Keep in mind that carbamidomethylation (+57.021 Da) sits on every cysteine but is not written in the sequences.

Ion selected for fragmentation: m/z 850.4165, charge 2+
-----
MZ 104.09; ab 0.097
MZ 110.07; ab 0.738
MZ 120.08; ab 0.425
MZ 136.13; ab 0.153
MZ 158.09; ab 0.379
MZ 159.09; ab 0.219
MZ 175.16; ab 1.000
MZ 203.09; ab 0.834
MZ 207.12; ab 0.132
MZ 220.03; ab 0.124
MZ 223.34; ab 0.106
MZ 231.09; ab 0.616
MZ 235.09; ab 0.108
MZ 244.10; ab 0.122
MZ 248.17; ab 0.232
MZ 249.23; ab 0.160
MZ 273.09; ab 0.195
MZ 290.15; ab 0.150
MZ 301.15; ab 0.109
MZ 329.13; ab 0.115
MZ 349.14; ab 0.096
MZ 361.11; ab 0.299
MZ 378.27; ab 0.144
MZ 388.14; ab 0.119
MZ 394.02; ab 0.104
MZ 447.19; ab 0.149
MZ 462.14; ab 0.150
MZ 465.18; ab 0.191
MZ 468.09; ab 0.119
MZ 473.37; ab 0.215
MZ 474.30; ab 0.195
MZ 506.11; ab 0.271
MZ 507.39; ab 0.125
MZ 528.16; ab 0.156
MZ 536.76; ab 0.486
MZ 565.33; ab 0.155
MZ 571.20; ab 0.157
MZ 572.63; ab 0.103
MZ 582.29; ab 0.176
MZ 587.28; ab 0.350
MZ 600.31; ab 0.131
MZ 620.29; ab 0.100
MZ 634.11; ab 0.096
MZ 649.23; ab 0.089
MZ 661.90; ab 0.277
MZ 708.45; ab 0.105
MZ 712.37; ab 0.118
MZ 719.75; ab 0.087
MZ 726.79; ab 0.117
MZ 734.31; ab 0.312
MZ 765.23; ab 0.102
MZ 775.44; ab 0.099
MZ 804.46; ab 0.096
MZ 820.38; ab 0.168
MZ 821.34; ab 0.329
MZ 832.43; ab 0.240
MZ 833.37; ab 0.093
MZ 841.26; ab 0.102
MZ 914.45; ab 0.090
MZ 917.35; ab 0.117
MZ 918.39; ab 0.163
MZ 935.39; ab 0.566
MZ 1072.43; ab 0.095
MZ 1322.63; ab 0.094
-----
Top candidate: MVFSYHNSFLIADR
Confidence: confident
Next best: nothing close
Modified residues: none; Formula: C78H114N20O21S; Theoretical neutral mass: 1698.8188 Da; Intensity explained: 56%; Cleavages seen: 11 of 13; Stretches of unproven order: M1-V2
Explained peaks: 110.07 is imm H, 120.08 is imm F, 136.13 is imm Y, 175.16 is y1, 203.09 is a2, 231.09 is b2, 273.09 is y2-NH3, 290.15 is y2, 361.11 is y3, 447.19 is b4-H2O, 465.18 is b4, 468.09 is y8 2+, 536.76 is y9 2+, 587.28 is y5, 600.31 is a5, 734.31 is y6, 765.23 is b6, 821.34 is y7, 841.26 is p-H2O 2+, 918.39 is y8-NH3, 935.39 is y8, 1072.43 is y9, 1322.63 is y11

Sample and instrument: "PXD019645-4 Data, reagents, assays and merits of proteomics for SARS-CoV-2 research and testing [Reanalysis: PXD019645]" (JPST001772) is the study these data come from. The peptides come from proteins digested with trypsin. The instrument used was Orbitrap Fusion Lumos. Fragment masses are of low resolution, good to about 0.5 m/z.